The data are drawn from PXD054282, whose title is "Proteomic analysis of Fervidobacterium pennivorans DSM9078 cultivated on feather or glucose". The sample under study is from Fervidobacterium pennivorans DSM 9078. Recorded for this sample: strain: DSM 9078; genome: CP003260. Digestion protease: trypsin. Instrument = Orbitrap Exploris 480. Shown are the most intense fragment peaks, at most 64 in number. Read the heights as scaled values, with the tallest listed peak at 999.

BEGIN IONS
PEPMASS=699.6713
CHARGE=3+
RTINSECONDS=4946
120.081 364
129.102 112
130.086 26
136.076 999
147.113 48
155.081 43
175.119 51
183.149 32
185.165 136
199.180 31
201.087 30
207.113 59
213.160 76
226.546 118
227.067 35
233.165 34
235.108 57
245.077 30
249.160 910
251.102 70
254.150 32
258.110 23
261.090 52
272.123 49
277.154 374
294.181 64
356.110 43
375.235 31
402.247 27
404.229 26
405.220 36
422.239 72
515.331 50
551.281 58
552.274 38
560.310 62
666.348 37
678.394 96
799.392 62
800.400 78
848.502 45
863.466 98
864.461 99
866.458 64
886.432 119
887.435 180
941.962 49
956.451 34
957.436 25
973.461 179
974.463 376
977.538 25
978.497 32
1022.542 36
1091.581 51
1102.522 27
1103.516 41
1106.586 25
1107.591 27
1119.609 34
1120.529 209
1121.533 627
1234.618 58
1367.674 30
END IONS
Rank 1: EDEMEMLKNEGLYINIR [0.95]
Modifications: none; Formula: C89H145N23O31S2; Precursor mass error: +0.1 ppm; Matched intensity: 21%; Bonds covered: 8 of 16; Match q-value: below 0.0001; Measured neutral mass: 2095.992 Da; Residues whose order the peaks leave open: E1-D2, E3-K8, G11-L12, N15-I16
Explained peaks: 136.076 [Imm-Y], 175.119 [y_1], 227.067 [b_2-H2O], 245.077 [b_2], 356.110 [b_3-H2O], 402.247 [y_3], 515.331 [y_4], 678.394 [y_5], 848.502 [y_7], 977.538 [y_8], 1091.581 [y_9]